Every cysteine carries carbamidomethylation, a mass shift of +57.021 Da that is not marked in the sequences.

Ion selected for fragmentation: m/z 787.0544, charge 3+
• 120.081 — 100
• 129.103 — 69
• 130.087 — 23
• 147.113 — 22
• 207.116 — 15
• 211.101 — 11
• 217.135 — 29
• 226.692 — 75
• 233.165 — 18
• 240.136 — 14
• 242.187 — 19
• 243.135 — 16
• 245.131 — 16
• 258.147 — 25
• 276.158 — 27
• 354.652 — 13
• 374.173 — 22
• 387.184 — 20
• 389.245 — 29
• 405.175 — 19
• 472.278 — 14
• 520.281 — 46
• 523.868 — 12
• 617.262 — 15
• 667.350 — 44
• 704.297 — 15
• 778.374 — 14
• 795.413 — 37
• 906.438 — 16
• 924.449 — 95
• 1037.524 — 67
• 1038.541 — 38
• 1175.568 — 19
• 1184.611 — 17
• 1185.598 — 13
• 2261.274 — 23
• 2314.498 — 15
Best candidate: LKTEPFEENSFLEQFMIEK
Probability correct: 0.99
Modifications: none
Elemental formula: C108H163N23O34S
Precursor error: -1.7 ppm
Bond coverage: 11 of 18
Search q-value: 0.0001
From protein: Non-homologous end-joining factor 1 (NHEJ1, Q9H9Q4)
Protein positions: 179-197
Order not shown by the fragments: L1-K2, T3-E4, P5-S10
What each peak is:
120.08 → Imm-F
129.10 → y1-H2O
130.09 → y1-NH3
147.11 → y1
217.14 → int PF-CO
242.19 → b2
243.14 → int LE
245.13 → int PF
258.15 → y2-H2O
276.16 → y2
374.17 → int EPF
389.25 → y3
405.18 → int EQF
472.28 → b4
520.28 → y4
617.26 → int PFEEN
667.35 → y5
778.37 → y6-NH3
795.41 → y6
906.44 → y7-H2O
924.45 → y7
1037.52 → y8
1175.57 → b10
1184.61 → y9

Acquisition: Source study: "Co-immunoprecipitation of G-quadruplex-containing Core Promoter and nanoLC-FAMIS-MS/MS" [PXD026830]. Sample: Homo sapiens. Sample details: strain: HEK293T; material: nuclear extract; extract: pull-down with biotinylated G4-containing core promoter DNA; treatment: vehicle (DMSO). Protease: trypsin. Instrument: Orbitrap Exploris 480, HCD.